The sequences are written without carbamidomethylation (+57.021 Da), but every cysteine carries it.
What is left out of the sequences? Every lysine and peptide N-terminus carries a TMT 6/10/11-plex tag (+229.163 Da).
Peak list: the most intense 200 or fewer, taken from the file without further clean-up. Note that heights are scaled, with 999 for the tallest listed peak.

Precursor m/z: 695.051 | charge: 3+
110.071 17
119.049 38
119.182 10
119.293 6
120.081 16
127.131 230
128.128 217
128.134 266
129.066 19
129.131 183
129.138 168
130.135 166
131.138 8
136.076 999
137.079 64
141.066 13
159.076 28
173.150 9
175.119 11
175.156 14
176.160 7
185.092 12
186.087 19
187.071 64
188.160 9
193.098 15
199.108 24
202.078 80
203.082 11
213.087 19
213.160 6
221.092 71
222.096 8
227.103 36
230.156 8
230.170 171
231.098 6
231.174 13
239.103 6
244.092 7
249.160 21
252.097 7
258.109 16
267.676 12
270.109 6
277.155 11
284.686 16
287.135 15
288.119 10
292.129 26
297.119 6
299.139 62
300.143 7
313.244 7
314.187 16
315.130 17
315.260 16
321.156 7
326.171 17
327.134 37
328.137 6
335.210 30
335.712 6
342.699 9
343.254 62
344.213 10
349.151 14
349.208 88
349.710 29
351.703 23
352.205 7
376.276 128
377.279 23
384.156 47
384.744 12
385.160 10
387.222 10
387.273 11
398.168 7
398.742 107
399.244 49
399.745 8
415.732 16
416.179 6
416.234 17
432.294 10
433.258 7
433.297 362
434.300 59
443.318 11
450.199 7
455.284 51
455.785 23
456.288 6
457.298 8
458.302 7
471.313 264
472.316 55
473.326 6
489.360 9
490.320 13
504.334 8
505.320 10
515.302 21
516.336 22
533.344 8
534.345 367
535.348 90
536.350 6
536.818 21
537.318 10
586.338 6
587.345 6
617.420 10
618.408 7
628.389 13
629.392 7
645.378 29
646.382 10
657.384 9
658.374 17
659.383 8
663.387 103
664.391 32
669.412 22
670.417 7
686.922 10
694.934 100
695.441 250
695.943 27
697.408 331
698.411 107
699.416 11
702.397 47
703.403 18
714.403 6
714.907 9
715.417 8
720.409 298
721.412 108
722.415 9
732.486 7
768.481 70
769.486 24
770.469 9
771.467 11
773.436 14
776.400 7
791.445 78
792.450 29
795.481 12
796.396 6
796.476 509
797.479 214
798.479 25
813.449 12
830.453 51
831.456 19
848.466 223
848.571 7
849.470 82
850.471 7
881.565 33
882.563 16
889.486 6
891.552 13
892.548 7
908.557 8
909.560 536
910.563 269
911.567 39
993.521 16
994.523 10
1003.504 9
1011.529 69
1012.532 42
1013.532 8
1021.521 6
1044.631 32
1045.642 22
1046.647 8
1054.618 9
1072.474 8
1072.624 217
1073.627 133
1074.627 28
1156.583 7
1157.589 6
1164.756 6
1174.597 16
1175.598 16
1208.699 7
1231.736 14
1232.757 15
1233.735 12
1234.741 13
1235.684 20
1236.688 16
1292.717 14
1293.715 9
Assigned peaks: 127.131 [reporter], 128.128 [reporter], 128.134 [reporter], 129.066 [GA internal], 129.131 [reporter], 129.138 [reporter], 130.135 [reporter], 131.138 [reporter], 136.076 [immonium Y], 137.079 [immonium Y isotope], 141.066 [TG-H2O internal], 159.076 [TG internal], 186.087 [GAG internal], 187.071 [GE internal], 193.098 [YG-CO internal], 199.108 [PE-CO internal], 213.087 [ET-H2O internal], 213.160 [VL internal], 221.092 [YG internal], 222.096 [YG internal isotope], 227.103 [PE internal], 230.170 [tag ion], 231.098 [ET internal], 231.174 [tag ion isotope], 249.160 [LY-CO internal], 258.109 [AGE internal], 267.676 [y3++], 270.109 [GET-H2O internal], 277.155 [LY internal], 288.119 [GET internal], 292.129 [YGA internal], 299.139 [YY-CO internal], 300.143 [YY-CO internal isotope], 315.130 [GAGE internal], 315.260 [a1], 326.171 [PEV internal], 327.134 [YY internal], 328.137 [YY internal isotope], 343.254 [b1], 349.151 [YGAG internal], 351.703 [y5-H2O++], 352.205 [y5-H2O++ isotope], 376.276 [y1], 377.279 [y1 isotope], 384.156 [YYG internal], 385.160 [YYG internal isotope], 387.222 [y6-H2O++], 415.732 [y7-H2O++], 416.234 [y7-H2O++ isotope], 433.297 [y2], 434.300 [y2 isotope], 443.318 [a2], 471.313 [b2], 472.316 [b2 isotope], 516.336 [y3-H2O], 534.345 [y3], 535.348 [y3 isotope], 536.350 [y3 2nd isotope], 645.378 [y4-H2O], 646.382 [y4-H2O isotope], 663.387 [y4], 664.391 [y4 isotope], 669.412 [a4], 670.417 [a4 isotope], 697.408 [b4], 698.411 [b4 isotope], 699.416 [b4 2nd isotope], 702.397 [y5-H2O], 703.403 [y5-H2O isotope], 720.409 [y5], 721.412 [y5 isotope], 722.415 [y5 2nd isotope], 768.481 [a5], 769.486 [a5 isotope], 773.436 [y6-H2O], 791.445 [y6], 792.450 [y6 isotope], 796.476 [b5], 797.479 [b5 isotope], 798.479 [b5 2nd isotope], 830.453 [y7-H2O], 831.456 [y7-H2O isotope], 848.466 [y7], 849.470 [y7 isotope], 850.471 [y7 2nd isotope], 881.565 [a6], 882.563 [a6 isotope], 891.552 [b6-H2O], 892.548 [b6-H2O isotope], 909.560 [b6], 910.563 [b6 isotope], 911.567 [b6 2nd isotope], 993.521 [y8-H2O], 994.523 [y8-H2O isotope], 1011.529 [y8], 1012.532 [y8 isotope], 1013.532 [y8 2nd isotope], 1044.631 [a7], 1045.642 [a7 isotope], 1046.647 [a7 2nd isotope], 1054.618 [b7-H2O], 1072.624 [b7], 1073.627 [b7 isotope], 1074.627 [b7 2nd isotope], 1156.583 [y9-H2O], 1157.589 [y9-H2O isotope], 1174.597 [y9], 1175.598 [y9 isotope], 1235.684 [b8], 1236.688 [b8 isotope], 1292.717 [b9], 1293.715 [b9 isotope]
Peptide candidates: {"IQPEVLYYGAGETGK": "99%"}
Modified residues: only the fixed ones
Backbone bonds with an ion: 13 of 14
Peptide ends: one end was not made by the enzyme
Residues whose order the peaks leave open: P3-E4

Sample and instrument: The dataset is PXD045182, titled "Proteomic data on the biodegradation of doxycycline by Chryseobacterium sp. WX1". Origin (species): Chryseobacterium sp. P567. Sample details: strain: WX1; material: cells; time: 24 h; medium: doxycycline degradation medium. Digest: trypsin. Fragment spectra were generated by HCD and measured on Orbitrap Exploris 480.